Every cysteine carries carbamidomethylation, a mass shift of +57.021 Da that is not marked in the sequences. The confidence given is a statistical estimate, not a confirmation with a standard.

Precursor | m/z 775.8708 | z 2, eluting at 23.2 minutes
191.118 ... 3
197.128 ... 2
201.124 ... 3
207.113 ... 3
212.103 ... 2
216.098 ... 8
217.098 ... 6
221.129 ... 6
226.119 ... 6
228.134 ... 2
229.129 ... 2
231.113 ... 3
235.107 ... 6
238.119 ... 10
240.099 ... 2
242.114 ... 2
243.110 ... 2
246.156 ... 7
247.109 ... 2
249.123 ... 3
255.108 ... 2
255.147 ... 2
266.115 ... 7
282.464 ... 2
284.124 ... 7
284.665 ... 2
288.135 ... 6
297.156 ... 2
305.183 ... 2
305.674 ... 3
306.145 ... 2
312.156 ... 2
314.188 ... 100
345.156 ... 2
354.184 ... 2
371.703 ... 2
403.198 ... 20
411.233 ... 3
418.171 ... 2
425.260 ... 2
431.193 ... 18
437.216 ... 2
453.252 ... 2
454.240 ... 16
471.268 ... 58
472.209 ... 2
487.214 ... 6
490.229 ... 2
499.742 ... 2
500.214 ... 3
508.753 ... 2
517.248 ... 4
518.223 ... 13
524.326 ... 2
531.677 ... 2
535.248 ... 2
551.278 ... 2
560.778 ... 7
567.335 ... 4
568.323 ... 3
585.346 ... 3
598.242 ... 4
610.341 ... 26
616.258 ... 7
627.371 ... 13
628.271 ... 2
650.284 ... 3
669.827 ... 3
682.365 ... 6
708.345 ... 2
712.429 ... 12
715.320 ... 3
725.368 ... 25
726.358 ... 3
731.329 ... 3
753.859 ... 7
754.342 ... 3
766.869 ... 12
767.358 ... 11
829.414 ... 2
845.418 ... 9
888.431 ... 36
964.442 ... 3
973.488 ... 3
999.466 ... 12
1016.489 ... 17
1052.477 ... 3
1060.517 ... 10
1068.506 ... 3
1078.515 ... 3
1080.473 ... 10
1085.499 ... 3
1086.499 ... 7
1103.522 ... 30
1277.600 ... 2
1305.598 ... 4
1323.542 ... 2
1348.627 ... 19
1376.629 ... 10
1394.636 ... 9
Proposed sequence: [-17.0265]-QTAFSQYDRPQAR
Reliability: 0.99
Alternative assignments: none
Molecular formula: C67H99N21O22
Monoisotopic mass: 1549.7274 Da
Error: -0.2 ppm
Intensity explained: 57%
Backbone bonds with an ion: 9 of 12
Residues the ladder does not order: Q1-T2, Q6-Y7, P10-Q11
Peak assignments: [(246.16, "y2"), (471.27, "y4"), (627.37, "y5"), (371.70, "y6^2"), (560.78, "y9^2"), (669.83, "y11^2"), (284.12, "b3"), (431.19, "b4"), (518.22, "b5"), (1080.47, "b9"), (1305.60, "b11"), (1376.63, "b12"), (229.13, "y2-NH3"), (454.24, "y4-NH3"), (610.34, "y5-NH3"), (725.37, "y6-NH3"), (888.43, "y7-NH3"), (1016.49, "y8-NH3"), (508.75, "y8-NH3^2"), (1103.52, "y9-NH3"), (266.12, "b3-H2O"), (500.21, "b5-H2O"), (628.27, "b6-H2O"), (403.20, "a4"), (490.23, "a5"), (1052.48, "a9"), (1277.60, "a11"), (1348.63, "a12"), (766.87, "p-H2O^2"), (767.36, "p-NH3^2"), (207.11, "int FS-CO"), (216.10, "int SQ"), (217.10, "int FS-H2O"), (226.12, "int PQ"), (235.11, "int FS"), (288.14, "int AFS-H2O"), (297.16, "int PQA"), (306.15, "int AFS")]

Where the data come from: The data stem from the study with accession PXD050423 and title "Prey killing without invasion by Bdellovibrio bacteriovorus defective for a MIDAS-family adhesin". Recorded for this sample: organism: Escherichia coli prey with Bdellovibrio bacteriovorus predator; strain: B. bacteriovorus HD100 Δbd0875 on E. coli S17-1; material: empty bdelloplasts enriched by Percoll gradient; genotype: predator deletion of bd0875 (MIDAS adhesin). Protease: trypsin. The peptide ions were fragmented by HCD; the mass spectrometer was Q Exactive.